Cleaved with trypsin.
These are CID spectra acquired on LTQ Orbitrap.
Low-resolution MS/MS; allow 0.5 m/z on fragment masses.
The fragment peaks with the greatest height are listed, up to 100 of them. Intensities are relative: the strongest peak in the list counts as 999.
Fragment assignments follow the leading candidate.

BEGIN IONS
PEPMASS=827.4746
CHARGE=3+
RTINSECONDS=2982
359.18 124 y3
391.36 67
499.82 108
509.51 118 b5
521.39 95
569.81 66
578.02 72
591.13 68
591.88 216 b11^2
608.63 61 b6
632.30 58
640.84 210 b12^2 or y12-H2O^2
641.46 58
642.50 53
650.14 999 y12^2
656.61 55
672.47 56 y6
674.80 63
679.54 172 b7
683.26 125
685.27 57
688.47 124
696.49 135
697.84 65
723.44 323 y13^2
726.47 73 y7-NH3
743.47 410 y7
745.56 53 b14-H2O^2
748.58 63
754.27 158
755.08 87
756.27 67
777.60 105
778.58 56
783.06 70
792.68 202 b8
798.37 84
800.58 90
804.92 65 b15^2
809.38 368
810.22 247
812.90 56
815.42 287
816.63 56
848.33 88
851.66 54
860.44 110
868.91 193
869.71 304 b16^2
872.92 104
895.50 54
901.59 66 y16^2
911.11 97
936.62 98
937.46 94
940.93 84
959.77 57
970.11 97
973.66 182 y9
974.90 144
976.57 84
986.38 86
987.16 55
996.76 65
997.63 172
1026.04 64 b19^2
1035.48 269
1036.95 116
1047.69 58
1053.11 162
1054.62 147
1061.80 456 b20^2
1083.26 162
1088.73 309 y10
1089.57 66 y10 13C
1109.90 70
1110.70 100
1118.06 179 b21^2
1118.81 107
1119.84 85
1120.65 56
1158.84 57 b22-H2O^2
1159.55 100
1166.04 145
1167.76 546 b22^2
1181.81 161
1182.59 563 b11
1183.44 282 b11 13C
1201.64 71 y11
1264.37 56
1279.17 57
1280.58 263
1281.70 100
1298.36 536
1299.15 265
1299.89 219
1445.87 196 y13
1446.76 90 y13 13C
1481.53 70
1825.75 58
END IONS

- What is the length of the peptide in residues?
  Residues: 23.

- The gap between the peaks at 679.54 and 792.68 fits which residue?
  The two peaks differ by 113.14; this matches leucine or isoleucine (L/I), residue mass 113.08.

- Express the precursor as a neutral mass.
  Take the m/z, subtract 1.00728, multiply what remains by 3, and you get 2479.402 Da.

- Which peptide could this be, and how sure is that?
  #1 KLPAVVAINEFPLDTEAELALVK: firm

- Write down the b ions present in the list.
  b5, b6, b7, b8, b11, b15, b16, b19, b20, b21 and b22.

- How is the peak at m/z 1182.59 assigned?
  m/z 1182.59 is due to b11, that is, the first 11 residues (KLPAVVAINEF), charge 1+.